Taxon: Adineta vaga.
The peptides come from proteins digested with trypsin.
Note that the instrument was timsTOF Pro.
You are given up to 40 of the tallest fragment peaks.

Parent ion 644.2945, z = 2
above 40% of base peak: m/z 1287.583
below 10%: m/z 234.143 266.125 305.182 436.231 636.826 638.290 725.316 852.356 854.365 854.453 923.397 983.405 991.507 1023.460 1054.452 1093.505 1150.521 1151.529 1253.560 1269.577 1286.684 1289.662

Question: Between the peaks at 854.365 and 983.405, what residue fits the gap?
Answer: Measured gap 129.040 versus residue mass 129.043: a match to glutamate (E).

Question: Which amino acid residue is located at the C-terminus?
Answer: It is lysine (K).

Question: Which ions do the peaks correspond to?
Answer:
234.14: y2
305.18: y3
852.36: y8
923.40: y9
1093.51: y11
1150.52: y12
266.13: b3
436.23: b5
638.29: b7
725.32: b8
854.37: b9
983.41: b10
1054.45: b11
1287.58: precursor

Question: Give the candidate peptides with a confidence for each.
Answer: HGAVASDSEEASK 99%

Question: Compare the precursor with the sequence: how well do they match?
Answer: Theoretical m/z 644.2942; mass error +0.4 ppm.